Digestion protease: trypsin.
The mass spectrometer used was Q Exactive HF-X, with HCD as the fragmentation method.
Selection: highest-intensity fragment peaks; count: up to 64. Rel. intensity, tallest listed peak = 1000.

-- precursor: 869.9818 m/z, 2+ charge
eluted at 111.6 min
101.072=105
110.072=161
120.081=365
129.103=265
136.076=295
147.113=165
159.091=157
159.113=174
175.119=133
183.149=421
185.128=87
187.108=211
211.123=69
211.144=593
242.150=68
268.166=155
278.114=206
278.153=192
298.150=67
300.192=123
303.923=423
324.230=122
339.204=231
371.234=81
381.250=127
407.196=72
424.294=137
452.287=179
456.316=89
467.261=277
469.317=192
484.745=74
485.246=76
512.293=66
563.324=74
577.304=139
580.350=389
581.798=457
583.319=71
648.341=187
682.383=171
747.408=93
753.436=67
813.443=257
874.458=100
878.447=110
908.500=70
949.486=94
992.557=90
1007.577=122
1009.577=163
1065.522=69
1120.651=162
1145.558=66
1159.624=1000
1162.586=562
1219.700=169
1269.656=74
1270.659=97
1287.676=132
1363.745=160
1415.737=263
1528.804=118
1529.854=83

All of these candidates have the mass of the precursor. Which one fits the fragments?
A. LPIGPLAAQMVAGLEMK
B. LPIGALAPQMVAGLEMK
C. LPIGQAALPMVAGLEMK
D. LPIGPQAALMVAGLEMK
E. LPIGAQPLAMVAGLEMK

Choice E, LPIGAQPLAMVAGLEMK. Matching b and y ions: 15 for A, 17 for B, 17 for C, 15 for D and 20 for E.

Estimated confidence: very high
Matched peaks:
| m/z | ion |
|---|---|
| 101.072 | Q immonium |
| 129.103 | y(1)-H2O |
| 147.113 | y(1) |
| 183.149 | a(2) |
| 185.128 | int LA |
| 211.144 | b(2) |
| 242.150 | int IGA |
| 268.166 | int PIG |
| 278.153 | y(2) |
| 324.230 | b(3) |
| 339.204 | int QPL |
| 381.250 | b(4) |
| 407.196 | y(3) |
| 424.294 | a(5) |
| 452.287 | b(5) |
| 467.261 | int PIGAQ |
| 512.293 | int PLAMV |
| 563.324 | b(6)-NH3 |
| 577.304 | y(5) |
| 580.350 | b(6) |
| 648.341 | y(6) |
| 747.408 | y(7) |
| 813.443 | y(16)²⁺ |
| 878.447 | y(8) |
| 949.486 | y(9) |
| 992.557 | b(10) |
| 1159.624 | y(11) |
| 1219.700 | b(13) |
| 1269.656 | y(12)-H2O |
| 1270.659 | y(12)-NH3 |
| 1287.676 | y(12) |
| 1415.737 | y(14) |
| 1528.804 | y(15) |